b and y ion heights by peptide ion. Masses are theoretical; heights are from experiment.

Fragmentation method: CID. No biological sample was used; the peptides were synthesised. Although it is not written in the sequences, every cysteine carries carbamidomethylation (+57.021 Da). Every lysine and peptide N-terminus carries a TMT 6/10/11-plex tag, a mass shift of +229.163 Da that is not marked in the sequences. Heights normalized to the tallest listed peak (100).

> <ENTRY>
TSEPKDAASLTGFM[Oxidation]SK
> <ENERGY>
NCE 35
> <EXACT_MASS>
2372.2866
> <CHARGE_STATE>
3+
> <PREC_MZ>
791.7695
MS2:
463.308   13 "y2"
547.292   20 "b3"
558.819   100 "b6^2"
594.337   13 "b7^2"
629.856   13 "b8^2"
673.372   13 "b9^2"
729.914   33 "b10^2"
757.412   7 "y4"
780.438   13 "b11^2"
808.948   13 "b12^2"
814.433   13 "y5"
882.483   33 "b13^2"
914.008   13 "y13^2"
915.481   13 "y6"
956.000   7 "b14^2"
1257.671   13 "y10"
1258.704   13 "b8"

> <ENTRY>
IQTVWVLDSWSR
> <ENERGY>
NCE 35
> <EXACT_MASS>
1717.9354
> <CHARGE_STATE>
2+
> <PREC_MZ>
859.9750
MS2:
343.254   16 "b1"
431.725   1 "y7^2"
448.230   2 "y3"
471.313   15 "b2"
535.262   100 "y4"
572.361   23 "b3"
650.289   7 "y5"
671.429   37 "b4"
763.373   9 "y6"
956.577   19 "b6"
1048.521   26 "y8"
1069.661   10 "b7"
1147.589   9 "y9"
1184.688   63 "b8"
1248.637   12 "y10"
1271.720   5 "b9"
1376.696   23 "y11"
1544.831   3 "b11"

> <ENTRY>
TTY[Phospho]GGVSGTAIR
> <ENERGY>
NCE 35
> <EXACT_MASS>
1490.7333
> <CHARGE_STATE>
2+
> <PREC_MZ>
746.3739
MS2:
288.203   19 "y2"
331.218   35 "b1"
359.240   30 "y3"
409.230   1 "y9^2"
432.266   14 "b2"
460.288   25 "y4"
517.309   66 "y5"
530.745   2 "y10^2"
581.269   3 "y11^2"
604.341   100 "y6"
675.295   78 "b3"
703.410   34 "y7"
732.317   7 "b4"
760.431   18 "y8"
789.338   24 "b5"
817.453   51 "y9"
888.407   75 "b6"
975.439   14 "b7"
1032.460   8 "b8"
1060.482   30 "y10"
1133.508   4 "b9"
1161.530   68 "y11"
1204.545   19 "b10"
1317.629   72 "b11"

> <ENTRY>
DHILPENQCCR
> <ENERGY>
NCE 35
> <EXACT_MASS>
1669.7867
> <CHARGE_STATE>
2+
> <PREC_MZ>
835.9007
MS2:
335.150   7 "y2"
345.197   28 "b1"
482.256   30 "b2"
495.180   2 "y3"
588.814   1 "b8^2"
595.340   44 "b3"
623.239   3 "y4"
663.806   2 "y10^2"
668.829   2 "b9^2"
708.424   61 "b4"
737.282   23 "y5"
748.845   1 "b10^2"
805.477   6 "b5"
866.324   3 "y6"
934.520   10 "b6"
963.377   100 "y7"
1048.562   2 "b7"
1076.461   51 "y8"
1176.621   2 "b8"
1189.545   16 "y9"
1326.604   38 "y10"
1336.652   10 "b9"
1496.682   3 "b10"

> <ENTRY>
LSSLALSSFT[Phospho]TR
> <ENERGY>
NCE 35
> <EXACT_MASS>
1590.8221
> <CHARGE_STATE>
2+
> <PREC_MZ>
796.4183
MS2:
276.167   49 "y2"
343.254   19 "b1"
430.286   10 "b2"
446.202   2 "y7^2"
457.181   3 "y3"
481.721   1 "y8^2"
517.318   9 "b3"
581.779   2 "y10^2"
604.249   5 "y4"
625.295   3 "y11^2"
630.402   24 "b4"
691.281   13 "y5"
701.440   100 "b5"
778.313   90 "y6"
814.524   34 "b6"
891.397   11 "y7"
901.556   23 "b7"
962.434   10 "y8"
988.588   12 "b8"
1075.518   4 "y9"
1135.656   8 "b9"
1162.550   4 "y10"
1249.582   22 "y11"
1316.670   2 "b10"
1417.718   5 "b11"

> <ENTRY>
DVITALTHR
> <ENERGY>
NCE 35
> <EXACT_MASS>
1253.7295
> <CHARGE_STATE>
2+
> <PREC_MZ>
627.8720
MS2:
299.177   3 "y5^2"
312.178   12 "y2"
345.197   100 "b1"
413.226   12 "y3"
444.266   48 "b2"
455.777   3 "y8^2"
526.310   17 "y4"
540.816   19 "b8^2"
557.350   45 "b3"
597.347   62 "y5"
658.397   21 "b4"
698.394   48 "y6"
729.434   39 "b5"
811.478   64 "y7"
842.518   61 "b6"
910.547   87 "y8"
943.566   62 "b7"
1080.625   42 "b8"

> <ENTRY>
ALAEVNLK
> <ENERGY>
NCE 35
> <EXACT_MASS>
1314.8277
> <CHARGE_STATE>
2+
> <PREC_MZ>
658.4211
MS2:
301.207   60 "b1"
376.276   79 "y1"
414.291   60 "b2"
485.328   50 "b3"
489.360   55 "y2"
508.321   1 "y7^2"
603.403   69 "y3"
614.371   100 "b4"
702.471   69 "y4"
713.440   50 "b5"
827.482   60 "b6"
831.514   53 "y5"
902.551   80 "y6"
940.567   47 "b7"
1015.635   68 "y7"

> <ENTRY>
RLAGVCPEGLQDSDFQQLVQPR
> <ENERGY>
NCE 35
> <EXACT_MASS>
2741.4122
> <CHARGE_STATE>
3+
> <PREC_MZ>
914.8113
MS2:
272.172   7 "y2"
363.745   2 "b5^2"
386.271   1 "b1"
400.230   17 "y3"
443.760   6 "b6^2"
492.287   2 "b7^2"
499.355   14 "b2"
556.808   26 "b8^2"
570.393   3 "b3"
585.319   15 "b9^2"
612.383   14 "y5"
627.414   5 "b4"
641.861   20 "b10^2"
705.890   21 "b11^2"
726.482   9 "b5"
730.860   1 "y12^2"
740.441   14 "y6"
763.403   100 "b12^2"
806.919   13 "b13^2"
815.913   3 "y14^2"
864.433   68 "b14^2"
868.500   12 "y7"
880.434   6 "y15^2"
886.513   18 "b6"
928.961   3 "y16^2"
937.967   11 "b15^2"
1001.996   21 "b16^2"
1008.976   5 "y17^2"
1015.568   29 "y8"
1058.510   2 "y18^2"
1066.026   25 "b17^2"
1087.021   2 "y19^2"
1112.608   8 "b8"
1122.568   11 "b18^2"
1130.595   7 "y9"
1169.630   3 "b9"
1172.102   47 "b19^2"
1217.627   30 "y10"
1236.131   51 "b20^2"
1282.714   5 "b10"
1284.658   4 "b21^2"
1332.654   15 "y11"
1410.772   2 "b11"
1460.713   6 "y12"
1525.799   2 "b12"
1630.818   6 "y14"
1727.858   2 "b14"

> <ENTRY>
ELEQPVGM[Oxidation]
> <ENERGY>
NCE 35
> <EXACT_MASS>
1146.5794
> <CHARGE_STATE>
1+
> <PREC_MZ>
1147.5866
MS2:
359.213   4 "b1"
419.196   3 "y4"
472.297   8 "b2"
547.254   2 "y5"
601.339   31 "b3"
729.398   100 "b4"
789.381   2 "y7"
826.451   8 "b5"
925.519   44 "b6"
982.541   30 "b7"

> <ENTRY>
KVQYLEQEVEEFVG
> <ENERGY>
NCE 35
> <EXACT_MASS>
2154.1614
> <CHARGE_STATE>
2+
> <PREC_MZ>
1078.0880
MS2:
587.428   2 "b1"
674.405   7 "b7^2"
686.497   2 "b2"
738.927   19 "b8^2"
788.461   17 "b9^2"
814.555   3 "b3"
852.982   20 "b10^2"
917.504   100 "b11^2"
977.618   22 "b4"
991.038   86 "b12^2"
1040.572   44 "b13^2"
1090.703   3 "b5"
1219.745   6 "b6"
1347.804   3 "b7"
1476.846   3 "b8"
1575.915   3 "b9"
1704.957   1 "b10"

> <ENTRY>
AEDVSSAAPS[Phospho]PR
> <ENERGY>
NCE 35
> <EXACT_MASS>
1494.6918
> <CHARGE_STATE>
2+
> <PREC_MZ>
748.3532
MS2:
272.172   47 "y2"
301.207   7 "b1"
430.250   7 "b2"
439.170   14 "y3"
476.218   2 "y9^2"
536.223   33 "y4"
545.277   43 "b3"
598.253   2 "y11^2"
607.260   7 "y5"
644.345   9 "b4"
678.297   6 "y6"
731.377   22 "b5"
765.329   2 "y7"
818.409   5 "b6"
852.361   4 "y8"
889.446   17 "b7"
951.430   23 "y9"
960.484   100 "b8"
1057.536   2 "b9"
1066.456   5 "y10"
1195.499   9 "y11"
1224.535   3 "b10"
1321.587   2 "b11"

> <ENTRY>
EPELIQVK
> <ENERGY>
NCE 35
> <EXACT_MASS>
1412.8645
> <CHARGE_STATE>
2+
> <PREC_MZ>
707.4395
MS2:
358.747   2 "y4^2"
359.213   49 "b1"
376.276   35 "y1"
456.266   2 "b2"
475.344   21 "y2"
528.337   8 "y7^2"
585.308   27 "b3"
603.403   34 "y3"
698.392   27 "b4"
716.487   16 "y4"
811.476   29 "b5"
829.571   22 "y5"
939.535   19 "b6"
958.613   3 "y6"
1038.603   15 "b7"
1055.666   100 "y7"

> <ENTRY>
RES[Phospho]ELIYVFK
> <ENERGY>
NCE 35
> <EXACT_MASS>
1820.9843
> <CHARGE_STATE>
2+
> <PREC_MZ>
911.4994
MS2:
376.276   35 "y1"
386.271   27 "b1"
506.326   2 "y6^2"
515.314   14 "b2"
519.265   2 "b6^2"
523.344   48 "y2"
570.847   2 "y7^2"
600.797   2 "b7^2"
622.413   37 "y3"
650.331   4 "b8^2"
654.346   1 "y8^2"
682.312   4 "b3"
723.865   20 "b9^2"
785.476   100 "y4"
811.355   17 "b4"
898.560   19 "y5"
924.439   12 "b5"
1011.644   39 "y6"
1037.523   46 "b6"
1140.687   35 "y7"
1200.586   22 "b7"
1299.655   28 "b8"
1307.685   11 "y8"
1436.728   3 "y9"
1446.723   17 "b9"